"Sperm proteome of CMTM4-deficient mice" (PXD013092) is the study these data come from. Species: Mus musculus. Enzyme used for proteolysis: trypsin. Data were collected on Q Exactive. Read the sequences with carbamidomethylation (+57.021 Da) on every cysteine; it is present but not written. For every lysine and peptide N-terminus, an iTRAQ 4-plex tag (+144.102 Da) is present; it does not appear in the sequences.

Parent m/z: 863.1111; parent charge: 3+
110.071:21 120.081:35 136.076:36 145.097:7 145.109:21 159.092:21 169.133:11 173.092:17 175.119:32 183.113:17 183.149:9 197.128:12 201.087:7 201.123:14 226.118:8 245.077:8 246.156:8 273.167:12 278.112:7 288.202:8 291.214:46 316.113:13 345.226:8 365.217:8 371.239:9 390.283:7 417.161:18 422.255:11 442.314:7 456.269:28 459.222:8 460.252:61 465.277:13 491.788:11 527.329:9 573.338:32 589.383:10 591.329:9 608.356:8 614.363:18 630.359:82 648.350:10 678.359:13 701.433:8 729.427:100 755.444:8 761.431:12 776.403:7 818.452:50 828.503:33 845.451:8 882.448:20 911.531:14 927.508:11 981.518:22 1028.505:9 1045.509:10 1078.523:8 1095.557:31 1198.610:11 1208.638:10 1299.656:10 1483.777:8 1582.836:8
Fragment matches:
m/z 175.12: y1 +R
m/z 288.20: y2 +L
m/z 591.33: y5 +GVM(ox)
m/z 678.36: y6 +S
m/z 882.45: y8 +GF
m/z 1045.51: y9 +Y
m/z 246.16: b1 +T
m/z 345.23: b2 +V
m/z 460.25: b3 +D
m/z 573.34: b4 +I
m/z 630.36: b5 +G
m/z 729.43: b6 +V
m/z 828.50: b7 +V
m/z 371.24: y3-CH4SO
m/z 527.33: y5-CH4SO
m/z 614.36: y6-CH4SO
m/z 761.43: y7-CH4SO
m/z 818.45: y8-CH4SO
m/z 981.52: y9-CH4SO
m/z 1095.56: y10-CH4SO
m/z 1208.64: y11-CH4SO
m/z 911.53: b8-H2O
m/z 701.43: a6
m/z 145.10: int TA-CO
m/z 173.09: int TA
m/z 183.11: int VT-H2O
m/z 201.09: int AE
m/z 201.12: int VT
m/z 245.08: int ED
m/z 278.11: int NY
m/z 316.11: int AED
m/z 417.16: int TAED
m/z 120.08: immonium F
m/z 136.08: immonium Y
m/z 145.11: intact tag
Suggested sequence: TVDIGVVTAEDALNYGFSGVM(ox)LR - almost certain
Mods: oxidation on M21
Molecular formula: C111[13C]3H183N28[15N]O37S
Intensity explained: 69%
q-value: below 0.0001
Source protein: NADH dehydrogenase [ubiquinone] iron-sulfur protein 2, mitochondrial (Ndufs2, Q91WD5)
Protein positions: 272-294
Measured neutral mass: 2586.311 Da